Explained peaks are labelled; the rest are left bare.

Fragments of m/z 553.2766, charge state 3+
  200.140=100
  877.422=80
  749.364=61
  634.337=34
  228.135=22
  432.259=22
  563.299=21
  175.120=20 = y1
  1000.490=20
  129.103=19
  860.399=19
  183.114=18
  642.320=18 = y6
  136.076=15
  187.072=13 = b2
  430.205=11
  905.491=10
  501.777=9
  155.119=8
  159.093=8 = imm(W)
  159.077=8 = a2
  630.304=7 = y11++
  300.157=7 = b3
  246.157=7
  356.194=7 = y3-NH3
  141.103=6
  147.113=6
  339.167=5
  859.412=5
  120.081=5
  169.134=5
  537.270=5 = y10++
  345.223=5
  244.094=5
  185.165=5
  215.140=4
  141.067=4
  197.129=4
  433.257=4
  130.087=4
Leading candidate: GELVWDSTKPDGTPR - strong, 90%
Elemental formula: C72H112N20O25
Precursor error: -1.7 ppm
Bonds covered: 6 of 14
Residues whose order the peaks leave open: G1-E2, D6-K9, P10-P14

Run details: The peptides result from digestion with trypsin. The peptide ions were fragmented by HCD.